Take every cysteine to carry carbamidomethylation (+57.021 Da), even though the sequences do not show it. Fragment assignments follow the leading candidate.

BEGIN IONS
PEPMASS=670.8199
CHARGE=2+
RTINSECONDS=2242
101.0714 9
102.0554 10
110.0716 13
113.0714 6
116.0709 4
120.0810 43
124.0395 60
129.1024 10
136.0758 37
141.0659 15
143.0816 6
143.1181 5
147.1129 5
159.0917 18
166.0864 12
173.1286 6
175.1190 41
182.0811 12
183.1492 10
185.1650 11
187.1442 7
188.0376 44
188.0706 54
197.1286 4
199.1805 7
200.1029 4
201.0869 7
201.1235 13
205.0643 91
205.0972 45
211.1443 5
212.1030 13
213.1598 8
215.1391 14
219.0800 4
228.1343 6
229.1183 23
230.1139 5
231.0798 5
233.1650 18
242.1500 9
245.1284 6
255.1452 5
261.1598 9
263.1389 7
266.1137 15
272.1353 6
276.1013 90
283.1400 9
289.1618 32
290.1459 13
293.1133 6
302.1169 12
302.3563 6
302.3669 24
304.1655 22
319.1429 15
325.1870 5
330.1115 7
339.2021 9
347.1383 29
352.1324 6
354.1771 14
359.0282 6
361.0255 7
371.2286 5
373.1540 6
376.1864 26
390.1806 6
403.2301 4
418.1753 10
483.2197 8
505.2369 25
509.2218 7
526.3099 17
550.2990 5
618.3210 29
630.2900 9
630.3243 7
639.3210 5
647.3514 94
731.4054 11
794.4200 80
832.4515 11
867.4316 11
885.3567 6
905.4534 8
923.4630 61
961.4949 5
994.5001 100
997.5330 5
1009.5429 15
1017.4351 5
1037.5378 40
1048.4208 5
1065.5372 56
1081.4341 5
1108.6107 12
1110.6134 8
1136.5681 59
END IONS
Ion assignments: y1 = 175.1190; y2 = 290.1459; y3 = 403.2301; y4 = 550.2990; y5 = 647.3514; y6 = 794.4200; y7 = 923.4630; y8 = 994.5001; y9 = 1065.5372; y10 = 1136.5681; b2 = 205.0643; b3 = 276.1013; b4 = 347.1383; b5 = 418.1753; y2-18 = 272.1353; y5-17 = 630.3243; y7-18 = 905.4534; b2-64 = 141.0659; b3-64 = 212.1030; b4-64 = 283.1400; b5-64 = 354.1771; b6-64 = 483.2197; b7-64 = 630.2900; a4 = 319.1429; a5 = 390.1806; internal AA = 143.0816; internal AE = 201.0869; internal ID-28 = 201.1235; internal M(+15.99)A = 219.0800; internal ID = 229.1183; internal FI-28 = 233.1650; internal FP = 245.1284; internal FI = 261.1598; internal FID = 376.1864; imm. E = 102.0554; imm. F = 120.0810
Top hit: GM(+15.99)AAAEFPFIDR, 99%
Molecular formula: C60H89N15O18S; Intensity explained: 55%; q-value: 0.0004; Residues the ladder does not order: G1-M2

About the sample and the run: Species of origin: Legionella pneumophila. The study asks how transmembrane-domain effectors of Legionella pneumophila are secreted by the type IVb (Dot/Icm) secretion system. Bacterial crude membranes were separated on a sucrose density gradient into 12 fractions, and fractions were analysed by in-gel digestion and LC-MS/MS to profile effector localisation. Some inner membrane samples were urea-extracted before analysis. Enzyme used for proteolysis: trypsin. Fragmentation by HCD; spectra measured on Q Exactive.